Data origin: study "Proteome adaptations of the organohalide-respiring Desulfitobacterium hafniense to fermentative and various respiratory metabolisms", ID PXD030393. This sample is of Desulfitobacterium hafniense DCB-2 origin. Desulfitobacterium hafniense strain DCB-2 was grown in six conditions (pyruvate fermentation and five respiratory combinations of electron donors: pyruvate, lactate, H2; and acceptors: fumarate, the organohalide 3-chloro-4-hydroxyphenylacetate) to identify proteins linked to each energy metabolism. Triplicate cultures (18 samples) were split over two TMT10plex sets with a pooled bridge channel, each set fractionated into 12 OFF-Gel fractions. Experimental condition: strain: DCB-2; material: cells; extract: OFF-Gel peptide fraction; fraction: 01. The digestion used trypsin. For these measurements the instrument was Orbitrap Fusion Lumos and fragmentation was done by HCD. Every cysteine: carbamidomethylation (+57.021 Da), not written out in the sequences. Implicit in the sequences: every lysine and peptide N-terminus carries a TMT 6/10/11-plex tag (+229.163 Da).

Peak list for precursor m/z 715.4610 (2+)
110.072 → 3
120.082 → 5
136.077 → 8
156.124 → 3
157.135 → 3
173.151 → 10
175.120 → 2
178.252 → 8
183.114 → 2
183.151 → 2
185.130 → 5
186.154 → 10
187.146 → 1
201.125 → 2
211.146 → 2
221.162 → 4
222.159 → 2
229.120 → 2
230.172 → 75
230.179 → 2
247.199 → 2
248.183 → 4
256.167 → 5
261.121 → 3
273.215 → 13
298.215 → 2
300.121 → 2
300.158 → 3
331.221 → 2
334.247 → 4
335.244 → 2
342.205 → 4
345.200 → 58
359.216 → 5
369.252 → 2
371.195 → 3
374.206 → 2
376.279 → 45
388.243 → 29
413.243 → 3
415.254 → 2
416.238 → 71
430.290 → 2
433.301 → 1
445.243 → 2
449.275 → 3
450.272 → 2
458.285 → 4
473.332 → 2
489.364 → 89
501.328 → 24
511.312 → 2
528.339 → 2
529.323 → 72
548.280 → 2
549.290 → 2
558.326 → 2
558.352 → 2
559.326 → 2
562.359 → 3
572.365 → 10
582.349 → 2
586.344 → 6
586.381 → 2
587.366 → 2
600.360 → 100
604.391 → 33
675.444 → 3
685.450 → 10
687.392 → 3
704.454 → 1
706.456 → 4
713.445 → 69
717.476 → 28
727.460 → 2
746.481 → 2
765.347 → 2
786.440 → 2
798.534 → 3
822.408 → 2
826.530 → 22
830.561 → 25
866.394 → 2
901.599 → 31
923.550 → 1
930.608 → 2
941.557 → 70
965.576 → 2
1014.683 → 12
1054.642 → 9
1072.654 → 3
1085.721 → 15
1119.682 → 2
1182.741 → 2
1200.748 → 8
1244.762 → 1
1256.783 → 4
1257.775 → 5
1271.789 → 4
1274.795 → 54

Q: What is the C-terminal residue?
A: That is lysine (K).

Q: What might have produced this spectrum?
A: DALALIDLK
Assignment confidence: 0.99

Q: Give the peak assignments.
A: AL-CO internal at 157.135 | AL internal at 185.130 | ID-CO internal at 201.125 | ID internal at 229.120 | tag ion at 230.172 | ALA internal at 256.167 | LAL internal at 298.215 | LID internal at 342.205 | b1 at 345.200 | ALAL internal at 369.252 | y1 at 376.279 | a2 at 388.243 | ALID internal at 413.243 | b2 at 416.238 | y2 at 489.364 | a3 at 501.328 | b3-H2O at 511.312 | b3 at 529.323 | a4 at 572.365 | b4-H2O at 582.349 | y3-H2O at 586.381 | y3-NH3 at 587.366 | b4 at 600.360 | y3 at 604.391 | a5 at 685.450 | parent-H2O²⁺ at 706.456 | b5 at 713.445 | y4 at 717.476 | a6 at 798.534 | b6 at 826.530 | y5 at 830.561 | y6 at 901.599 | b7-H2O at 923.550 | b7 at 941.557 | y7 at 1014.683 | b8 at 1054.642 | y8 at 1085.721

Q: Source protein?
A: Uncharacterized protein (Dhaf_4420, B8FVM3), residues 64 to 72.